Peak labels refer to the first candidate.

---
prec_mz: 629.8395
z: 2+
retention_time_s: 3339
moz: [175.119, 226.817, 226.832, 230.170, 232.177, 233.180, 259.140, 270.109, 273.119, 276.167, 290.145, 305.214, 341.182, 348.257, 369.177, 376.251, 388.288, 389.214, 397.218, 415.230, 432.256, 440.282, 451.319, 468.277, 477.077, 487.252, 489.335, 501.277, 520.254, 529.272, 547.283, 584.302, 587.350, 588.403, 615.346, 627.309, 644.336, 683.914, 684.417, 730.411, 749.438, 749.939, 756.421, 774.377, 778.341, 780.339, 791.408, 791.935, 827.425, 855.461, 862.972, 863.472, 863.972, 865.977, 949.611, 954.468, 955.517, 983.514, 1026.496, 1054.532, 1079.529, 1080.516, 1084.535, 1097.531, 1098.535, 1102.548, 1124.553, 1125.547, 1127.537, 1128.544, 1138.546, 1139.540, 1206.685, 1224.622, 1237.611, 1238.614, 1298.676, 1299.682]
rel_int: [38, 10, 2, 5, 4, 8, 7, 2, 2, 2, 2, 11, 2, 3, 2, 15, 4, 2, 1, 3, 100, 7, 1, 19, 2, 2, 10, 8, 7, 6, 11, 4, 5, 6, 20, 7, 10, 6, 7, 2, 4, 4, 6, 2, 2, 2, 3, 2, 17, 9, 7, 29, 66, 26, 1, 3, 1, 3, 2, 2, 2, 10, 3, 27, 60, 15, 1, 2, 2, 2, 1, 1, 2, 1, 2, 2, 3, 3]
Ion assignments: 175.119 [y1 +R], 276.167 [y2 +T], 432.256 [y4 +GV], 547.283 [y5 +N[Deamidated]], 644.336 [y6 +P], 791.408 [y7 +F], 468.277 [b1 +[TMTpro]-Y], 615.346 [b2 +F], 827.425 [b4 +PN[Deamidated]], 983.514 [b6 +GV], 259.140 [y2-NH3], 415.230 [y4-NH3], 529.272 [y5-H2O], 627.309 [y6-NH3], 774.377 [y7-NH3], 440.282 [a1], 587.350 [a2], 955.517 [a6], 270.109 [PN[Deamidated]G internal], 369.177 [PN[Deamidated]GV internal], 305.214 [whole tag]
Likeliest peptide: [TMTpro]-YFPN[Deamidated]GVTR (99%)
Mods: a TMTpro tag on the N-terminus and deamidation on N4 | Precursor mass error: -2.7 ppm | Bond coverage: 6 of 7 | Neutral mass: 1257.664 Da

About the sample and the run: Protease used: trypsin. The instrument used was Orbitrap Fusion Lumos.